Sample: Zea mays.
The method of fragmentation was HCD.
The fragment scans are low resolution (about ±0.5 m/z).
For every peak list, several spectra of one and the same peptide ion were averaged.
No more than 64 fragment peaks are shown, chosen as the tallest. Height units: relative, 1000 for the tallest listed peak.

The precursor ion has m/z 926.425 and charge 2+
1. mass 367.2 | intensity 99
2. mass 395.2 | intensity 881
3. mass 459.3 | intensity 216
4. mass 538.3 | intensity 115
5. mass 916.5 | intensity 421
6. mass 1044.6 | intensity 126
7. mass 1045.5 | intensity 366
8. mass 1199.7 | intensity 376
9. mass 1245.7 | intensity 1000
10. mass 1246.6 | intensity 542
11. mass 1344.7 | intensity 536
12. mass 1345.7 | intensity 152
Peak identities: 459.3 y4, 916.5 y9, 1045.5 y10, 1245.7 y12, 1344.7 y13, 395.2 b3, 367.2 a3, 1246.6 y12 isotope, 1345.7 y13 isotope
Call: YAC(+57.02)LVAEEAEAADQPSK
Match confidence: strong
PTMs: carbamidomethylation on C3
Molecular formula: C78H122N20O30S
Calculated monoisotopic mass: 1850.8356 Da
Cleavages seen: 6 of 16
Residues the ladder does not order: Y1-C3, A6-E7, A9-D13, Q14-K17